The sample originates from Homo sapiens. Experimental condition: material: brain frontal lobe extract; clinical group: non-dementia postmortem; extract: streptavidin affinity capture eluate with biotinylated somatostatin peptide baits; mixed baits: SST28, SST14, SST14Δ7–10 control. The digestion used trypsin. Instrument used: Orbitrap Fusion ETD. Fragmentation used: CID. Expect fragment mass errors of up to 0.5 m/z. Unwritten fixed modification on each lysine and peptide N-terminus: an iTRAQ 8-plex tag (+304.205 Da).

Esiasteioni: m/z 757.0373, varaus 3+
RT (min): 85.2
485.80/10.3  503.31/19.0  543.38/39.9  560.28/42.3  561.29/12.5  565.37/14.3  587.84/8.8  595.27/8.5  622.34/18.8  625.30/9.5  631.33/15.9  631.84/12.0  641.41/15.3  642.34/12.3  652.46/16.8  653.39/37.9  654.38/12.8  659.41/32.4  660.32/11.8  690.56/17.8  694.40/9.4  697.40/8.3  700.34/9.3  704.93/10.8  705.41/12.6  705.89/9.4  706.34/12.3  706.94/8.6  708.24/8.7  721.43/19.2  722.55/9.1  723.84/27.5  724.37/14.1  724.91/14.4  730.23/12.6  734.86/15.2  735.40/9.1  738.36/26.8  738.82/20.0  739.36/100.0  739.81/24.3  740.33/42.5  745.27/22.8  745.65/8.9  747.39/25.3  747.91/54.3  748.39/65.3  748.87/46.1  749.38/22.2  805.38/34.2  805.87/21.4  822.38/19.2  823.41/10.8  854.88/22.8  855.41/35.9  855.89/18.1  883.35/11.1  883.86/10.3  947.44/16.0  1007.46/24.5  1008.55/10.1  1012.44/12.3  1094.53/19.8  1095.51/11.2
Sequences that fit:
* N[Deamidated]AHSATTWSGQYVGGAEAR selected as M+1	0.75
What each peak is: 503.31 = y5 | 560.28 = y6 | 561.29 = y6 M+1 | 631.33 = b9++ | 659.41 = y7 | 660.32 = y7 M+1 | 697.40 = b4-H2O | 723.84 = b11++ | 805.38 = b12++ | 822.38 = y8 | 823.41 = y8 M+1 | 855.41 = b13++ | 883.35 = b14++ | 947.44 = b16++ | 1007.46 = y10 | 1008.55 = y10 M+1 | 1094.53 = y11 | 1095.51 = y11 M+1